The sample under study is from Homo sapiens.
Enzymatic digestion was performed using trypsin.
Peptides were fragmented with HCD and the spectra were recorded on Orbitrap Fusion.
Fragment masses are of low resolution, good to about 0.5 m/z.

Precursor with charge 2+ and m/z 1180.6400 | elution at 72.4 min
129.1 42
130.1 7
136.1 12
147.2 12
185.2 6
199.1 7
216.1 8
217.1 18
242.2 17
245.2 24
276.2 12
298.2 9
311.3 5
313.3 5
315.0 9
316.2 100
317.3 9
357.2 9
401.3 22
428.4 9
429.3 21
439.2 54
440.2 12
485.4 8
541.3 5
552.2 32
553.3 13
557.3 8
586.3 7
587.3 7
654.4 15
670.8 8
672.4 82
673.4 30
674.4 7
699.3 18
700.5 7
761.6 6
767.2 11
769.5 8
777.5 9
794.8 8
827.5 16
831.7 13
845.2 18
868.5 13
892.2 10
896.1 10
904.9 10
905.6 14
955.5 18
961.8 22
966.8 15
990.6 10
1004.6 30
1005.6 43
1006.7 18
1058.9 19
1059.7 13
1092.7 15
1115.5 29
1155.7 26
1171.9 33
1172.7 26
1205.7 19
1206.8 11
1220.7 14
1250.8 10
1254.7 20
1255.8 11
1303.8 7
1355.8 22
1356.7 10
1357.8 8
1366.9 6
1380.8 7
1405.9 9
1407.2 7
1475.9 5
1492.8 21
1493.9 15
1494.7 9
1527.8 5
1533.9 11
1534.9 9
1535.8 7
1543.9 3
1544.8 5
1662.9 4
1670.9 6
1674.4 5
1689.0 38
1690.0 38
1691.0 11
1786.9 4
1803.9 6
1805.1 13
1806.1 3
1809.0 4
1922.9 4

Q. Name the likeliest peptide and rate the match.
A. {"MLALKDPVHTVSLQQFIYEK": "99%"}

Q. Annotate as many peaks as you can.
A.
* 129.1 = y1-H2O
* 136.1 = imm Y
* 147.2 = y1
* 217.1 = a2
* 245.2 = b2
* 276.2 = y2
* 298.2 = b3-H2O
* 316.2 = b3
* 401.3 = a4
* 429.3 = b4
* 439.2 = y3
* 440.2 = y3 isotope
* 552.2 = y4
* 553.3 = y4 isotope
* 557.3 = b5
* 654.4 = b6-H2O
* 672.4 = b6
* 673.4 = b6 isotope
* 699.3 = y5
* 700.5 = y5 isotope
* 769.5 = b7
* 827.5 = y6
* 831.7 = b15 2+
* 845.2 = y14 2+
* 868.5 = b8
* 955.5 = y7
* 966.8 = y16 2+
* 1005.6 = b9
* 1006.7 = b9 isotope
* 1058.9 = y18 2+
* 1155.7 = y9
* 1171.9 = precursor-H2O 2+
* 1205.7 = b11
* 1206.8 = b11 isotope
* 1254.7 = y10
* 1255.8 = y10 isotope
* 1355.8 = y11
* 1356.7 = y11 isotope
* 1405.9 = b13
* 1475.9 = y12-NH3
* 1492.8 = y12
* 1493.9 = y12 isotope
* 1533.9 = b14
* 1534.9 = b14 isotope
* 1670.9 = y14-H2O
* 1689.0 = y14
* 1690.0 = y14 isotope
* 1786.9 = y15-NH3
* 1803.9 = y15
* 1809.0 = b16